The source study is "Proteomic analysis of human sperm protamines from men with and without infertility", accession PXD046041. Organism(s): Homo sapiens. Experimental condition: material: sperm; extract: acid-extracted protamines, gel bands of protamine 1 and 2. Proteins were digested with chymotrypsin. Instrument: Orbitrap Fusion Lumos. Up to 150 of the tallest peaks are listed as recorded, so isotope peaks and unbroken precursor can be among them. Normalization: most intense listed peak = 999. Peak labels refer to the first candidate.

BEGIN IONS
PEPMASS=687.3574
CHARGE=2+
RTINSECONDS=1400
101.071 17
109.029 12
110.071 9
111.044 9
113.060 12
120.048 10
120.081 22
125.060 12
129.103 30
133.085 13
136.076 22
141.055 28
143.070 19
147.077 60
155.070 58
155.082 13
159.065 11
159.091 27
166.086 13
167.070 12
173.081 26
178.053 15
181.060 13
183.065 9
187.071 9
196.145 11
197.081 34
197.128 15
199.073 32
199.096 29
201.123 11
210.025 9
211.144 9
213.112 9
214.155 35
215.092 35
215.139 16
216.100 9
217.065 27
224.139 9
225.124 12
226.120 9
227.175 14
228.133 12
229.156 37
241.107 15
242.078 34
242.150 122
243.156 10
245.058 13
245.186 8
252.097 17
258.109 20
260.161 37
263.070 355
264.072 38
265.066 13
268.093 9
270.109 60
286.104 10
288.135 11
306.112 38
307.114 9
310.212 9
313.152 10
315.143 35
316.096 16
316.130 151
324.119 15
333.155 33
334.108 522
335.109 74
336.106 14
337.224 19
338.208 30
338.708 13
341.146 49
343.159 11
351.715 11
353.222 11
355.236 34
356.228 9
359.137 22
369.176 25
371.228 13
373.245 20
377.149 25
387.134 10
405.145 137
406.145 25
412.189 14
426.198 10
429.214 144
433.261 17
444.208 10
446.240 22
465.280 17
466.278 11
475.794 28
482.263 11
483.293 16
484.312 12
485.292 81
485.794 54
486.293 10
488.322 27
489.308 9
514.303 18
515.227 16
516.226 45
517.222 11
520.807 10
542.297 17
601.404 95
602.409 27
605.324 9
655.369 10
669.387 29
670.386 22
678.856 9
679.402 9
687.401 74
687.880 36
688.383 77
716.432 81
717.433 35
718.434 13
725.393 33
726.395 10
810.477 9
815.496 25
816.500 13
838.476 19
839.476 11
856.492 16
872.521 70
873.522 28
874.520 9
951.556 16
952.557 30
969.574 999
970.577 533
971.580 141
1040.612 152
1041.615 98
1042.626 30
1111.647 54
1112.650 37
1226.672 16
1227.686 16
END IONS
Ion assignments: 120.05 = a1, 155.08 = PG internal, 187.07 = DA internal, 197.13 = LT-H2O internal, 199.07 = b2-CH4SO, 215.14 = LT internal, 226.12 = APG internal, 245.06 = b2-H2O, 258.11 = DAA internal, 263.07 = b2, 264.07 = b2 isotope, 270.11 = b3-CH4SO, 306.11 = a3, 307.11 = a3 isotope, 316.10 = b3-H2O, 334.11 = b3, 335.11 = b3 isotope, 341.15 = b4-CH4SO, 369.18 = PGVD internal, 377.15 = a4, 387.13 = b4-H2O, 405.15 = b4, 406.15 = b4 isotope, 482.26 = PGVDL internal, 485.29 = y9(2+), 485.79 = y9(2+) isotope, 486.29 = y9(2+) 2nd isotope, 488.32 = y4, 520.81 = y10(2+), 601.40 = y5, 602.41 = y5 isotope, 605.32 = y12-NH3(2+), 716.43 = y6, 717.43 = y6 isotope, 718.43 = y6 2nd isotope, 815.50 = y7, 816.50 = y7 isotope, 872.52 = y8, 873.52 = y8 isotope, 874.52 = y8 2nd isotope, 951.56 = y9-H2O, 969.57 = y9, 970.58 = y9 isotope, 971.58 = y9 2nd isotope, 1040.61 = y10, 1041.62 = y10 isotope, 1042.63 = y10 2nd isotope, 1111.65 = y11, 1112.65 = y11 isotope, 1226.67 = y12, 1227.69 = y12 isotope
Best candidate: M(ox)DAAPGVDLTRVL
Confidence in the match: more likely than not
Other candidates: M(ox)DAAPGVDLSRIL (less likely)
Different peptides fit this precursor.
Observed mass: 1372.700 Da